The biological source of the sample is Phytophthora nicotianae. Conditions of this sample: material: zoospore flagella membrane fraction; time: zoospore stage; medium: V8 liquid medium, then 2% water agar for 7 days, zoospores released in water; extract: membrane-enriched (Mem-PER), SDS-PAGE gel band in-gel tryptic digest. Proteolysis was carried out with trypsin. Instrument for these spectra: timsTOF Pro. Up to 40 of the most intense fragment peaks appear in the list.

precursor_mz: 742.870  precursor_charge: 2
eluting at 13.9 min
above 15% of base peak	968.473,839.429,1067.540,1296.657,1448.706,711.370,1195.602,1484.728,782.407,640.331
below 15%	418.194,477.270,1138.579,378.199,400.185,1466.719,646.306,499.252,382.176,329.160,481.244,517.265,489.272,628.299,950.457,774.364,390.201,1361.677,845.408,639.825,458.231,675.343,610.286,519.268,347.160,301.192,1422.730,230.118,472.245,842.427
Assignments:
- y4, 378.20
- y5 +V, 477.27
- y6 +Y, 640.33
- y7 +A, 711.37
- y8 +A, 782.41
- y9 +G, 839.43
- y10 +E, 968.47
- y11 +V, 1067.54
- y12 +A, 1138.58
- y13 +G, 1195.60
- y14 +T, 1296.66
- b4, 347.16
- b5 +A, 418.19
- b6 +V, 517.27
- b7 +E, 646.31
- b9 +GA, 774.36
- b10 +A, 845.41
- y10-H2O, 950.46
- y14-H2O(2+), 639.83
- b5-H2O, 400.19
- b6-H2O, 499.25
- b7-H2O, 628.30
- a5, 390.20
- a6, 489.27
- prec, 1484.73
Best match: STTGAVEGAAYVSSGK, confident, 99%
Modified residues: none
Elemental formula: C62H101N17O25
Calculated mass: 1483.7155 Da
Share of listed intensity explained: 83%
Bond coverage: 11 of 15